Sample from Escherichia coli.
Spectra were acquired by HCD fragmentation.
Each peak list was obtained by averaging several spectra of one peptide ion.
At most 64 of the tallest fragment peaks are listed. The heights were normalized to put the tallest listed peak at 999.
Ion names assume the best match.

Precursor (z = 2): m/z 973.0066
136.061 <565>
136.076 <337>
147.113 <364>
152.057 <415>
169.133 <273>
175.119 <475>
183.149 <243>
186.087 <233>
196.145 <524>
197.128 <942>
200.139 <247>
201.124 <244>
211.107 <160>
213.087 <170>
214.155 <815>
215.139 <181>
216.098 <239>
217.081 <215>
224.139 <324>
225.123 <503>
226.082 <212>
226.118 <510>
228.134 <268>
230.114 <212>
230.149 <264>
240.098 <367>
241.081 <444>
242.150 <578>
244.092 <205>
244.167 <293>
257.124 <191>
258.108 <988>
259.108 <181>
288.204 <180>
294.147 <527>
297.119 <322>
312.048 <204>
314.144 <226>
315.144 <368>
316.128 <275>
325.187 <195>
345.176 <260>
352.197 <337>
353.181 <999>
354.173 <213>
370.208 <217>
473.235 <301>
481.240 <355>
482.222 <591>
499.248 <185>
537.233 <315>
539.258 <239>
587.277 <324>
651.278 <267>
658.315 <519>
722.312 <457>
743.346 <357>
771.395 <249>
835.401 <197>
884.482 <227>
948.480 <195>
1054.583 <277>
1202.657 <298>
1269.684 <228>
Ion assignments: 147.113: y1 | 294.147: y2 | 537.233: y5 | 651.278: y6 | 722.312: y7 | 835.401: y8 | 948.480: y9 | 242.150: b2 | 370.208: b3 | 499.248: b4 | 230.149: y2-CH4SO | 345.176: y3-CH4SO | 473.235: y5-CH4SO | 587.277: y6-CH4SO | 658.315: y7-CH4SO | 771.395: y8-CH4SO | 884.482: y9-CH4SO | 1054.583: y11-CH4SO | 1269.684: y13-CH4SO | 224.139: b2-H2O | 225.123: b2-NH3 | 352.197: b3-H2O | 353.181: b3-NH3 | 481.240: b4-H2O | 482.222: b4-NH3 | 214.155: a2 | 244.092: internal-GAD | 314.144: internal-ANGA
ID: QIQEINTGILIANGADM(ox)K 99%
PTMs: oxidation on M17
Formula: C82H141N23O29S
Share of listed intensity explained: 47%
Protein's organism: Escherichia coli